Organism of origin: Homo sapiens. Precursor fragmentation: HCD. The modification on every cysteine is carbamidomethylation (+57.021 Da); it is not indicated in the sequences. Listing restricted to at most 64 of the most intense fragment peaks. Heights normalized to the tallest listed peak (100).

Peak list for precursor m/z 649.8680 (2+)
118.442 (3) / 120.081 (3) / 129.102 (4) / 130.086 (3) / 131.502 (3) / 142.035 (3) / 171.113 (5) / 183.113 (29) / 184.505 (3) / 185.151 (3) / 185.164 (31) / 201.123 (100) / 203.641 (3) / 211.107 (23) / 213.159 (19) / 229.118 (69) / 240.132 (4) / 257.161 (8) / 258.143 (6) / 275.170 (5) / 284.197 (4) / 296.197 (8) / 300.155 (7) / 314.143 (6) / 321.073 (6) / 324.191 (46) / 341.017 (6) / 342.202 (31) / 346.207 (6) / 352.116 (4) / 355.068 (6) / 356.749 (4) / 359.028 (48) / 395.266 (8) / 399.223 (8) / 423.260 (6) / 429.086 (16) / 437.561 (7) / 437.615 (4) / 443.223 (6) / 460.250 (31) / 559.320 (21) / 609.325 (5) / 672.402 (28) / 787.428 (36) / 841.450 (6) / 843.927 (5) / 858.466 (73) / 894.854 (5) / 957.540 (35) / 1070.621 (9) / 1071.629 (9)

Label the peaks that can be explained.
y2 (275.170), y3 (346.207), y4 (460.250), y5 (559.320), y6 (672.402), y7 (787.428), y8 (858.466), y9 (957.540), y10 (1070.621), b2 (229.118), b3 (342.202), y1-H2O (129.102), y1-NH3 (130.086), y2-H2O (257.161), y2-NH3 (258.143), y4-NH3 (443.223), y8-NH3 (841.450), b2-H2O (211.107), b3-H2O (324.191), b4-H2O (423.260), b6-H2O (609.325), a2 (201.123), internal VA (171.113), internal VL-CO (185.164), internal VL (213.159), internal LVA (284.197), internal ADL (300.155), internal NAQ (314.143), internal LVAD (399.223), y10 iso1 (1071.629)

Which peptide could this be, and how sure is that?
EVLVADLVNAQK
Match probability: 99%

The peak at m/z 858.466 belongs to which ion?
It is y8 at m/z 858.466: the last 8 residues (ADLVNAQK), charge 1+.

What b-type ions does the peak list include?
b2 and b3.

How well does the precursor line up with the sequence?
m/z calculated: 649.8694. Resulting error: -2.1 ppm.

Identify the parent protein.
E3 ubiquitin-protein ligase XIAP (XIAP, P98170), residues 408 to 419.